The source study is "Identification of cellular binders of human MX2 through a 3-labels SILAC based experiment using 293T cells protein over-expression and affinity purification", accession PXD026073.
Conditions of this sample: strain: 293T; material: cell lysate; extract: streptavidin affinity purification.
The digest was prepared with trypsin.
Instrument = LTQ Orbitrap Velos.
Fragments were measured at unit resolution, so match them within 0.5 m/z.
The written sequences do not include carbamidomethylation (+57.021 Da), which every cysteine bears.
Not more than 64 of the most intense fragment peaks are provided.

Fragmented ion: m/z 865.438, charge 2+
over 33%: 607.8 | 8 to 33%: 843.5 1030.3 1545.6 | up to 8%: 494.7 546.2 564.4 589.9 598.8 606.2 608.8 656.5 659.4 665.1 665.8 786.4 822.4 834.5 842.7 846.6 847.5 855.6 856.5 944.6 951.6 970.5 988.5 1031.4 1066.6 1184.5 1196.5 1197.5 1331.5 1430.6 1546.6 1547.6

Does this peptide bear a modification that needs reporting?
Yes, list a heavy SILAC label on R8 and a heavy SILAC label on R14.

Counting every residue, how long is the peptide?
14 residues long.

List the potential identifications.
TGLEDPER[Label:13C(6)15N(4)]YLFVDR[Label:13C(6)15N(4)] (near certain)

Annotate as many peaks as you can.
mz,ion
494.7,y7++
546.2,y4+
598.8,y9-H2O++
607.8,y9++
665.1,y10++
822.4,y6+
856.5,parent-H2O++
1184.5,b10+
1196.5,y9-H2O+
1430.6,b12+
1545.6,b13+
1546.6,b13+ 13C

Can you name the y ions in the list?
y4, y6, y7, y9 and y10.

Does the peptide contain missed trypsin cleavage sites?
It has none.

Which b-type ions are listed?
b10, b12 and b13.